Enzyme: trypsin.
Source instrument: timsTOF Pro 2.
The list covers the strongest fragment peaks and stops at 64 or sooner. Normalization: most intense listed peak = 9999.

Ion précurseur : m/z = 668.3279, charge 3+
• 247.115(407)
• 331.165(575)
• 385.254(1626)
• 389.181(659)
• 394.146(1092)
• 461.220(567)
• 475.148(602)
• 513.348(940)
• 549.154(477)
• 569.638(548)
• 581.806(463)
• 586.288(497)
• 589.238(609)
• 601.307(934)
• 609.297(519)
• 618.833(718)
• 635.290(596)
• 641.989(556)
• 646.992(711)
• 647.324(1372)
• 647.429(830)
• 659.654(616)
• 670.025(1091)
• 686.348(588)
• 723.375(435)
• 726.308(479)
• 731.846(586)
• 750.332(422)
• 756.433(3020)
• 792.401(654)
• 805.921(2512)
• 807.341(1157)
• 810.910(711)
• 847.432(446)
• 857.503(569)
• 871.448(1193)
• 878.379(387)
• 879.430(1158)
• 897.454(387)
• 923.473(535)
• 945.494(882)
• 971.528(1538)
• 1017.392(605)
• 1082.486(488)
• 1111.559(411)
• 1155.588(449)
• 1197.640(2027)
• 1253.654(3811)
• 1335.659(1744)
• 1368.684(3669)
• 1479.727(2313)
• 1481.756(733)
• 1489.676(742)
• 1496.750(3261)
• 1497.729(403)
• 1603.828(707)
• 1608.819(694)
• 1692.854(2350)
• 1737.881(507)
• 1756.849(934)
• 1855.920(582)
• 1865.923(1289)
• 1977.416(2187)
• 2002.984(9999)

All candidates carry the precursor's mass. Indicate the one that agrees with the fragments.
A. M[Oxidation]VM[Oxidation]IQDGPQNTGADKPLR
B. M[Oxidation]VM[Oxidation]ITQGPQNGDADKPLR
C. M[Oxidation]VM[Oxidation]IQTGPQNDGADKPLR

The answer is A. Matches among the b and y ions: 13 for A, 8 for B and 11 for C.

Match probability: 0.99
Fragment ions: b2 (247.115); y3 (385.254); b3 (394.146); y4 (513.348); y16³⁺ (586.288); b5 (635.290); p-CH4SO³⁺ (646.992); p-CH4SO³⁺ isotope (647.324); y7 (756.433); b7 (807.341); y9 (971.528); b10-CH4SO (1082.486); y12 (1253.654); y13 (1368.684); y14-NH3 (1479.727); y14 (1496.750); y16-CH4SO (1692.854); y16 (1756.849); y17 (1855.920)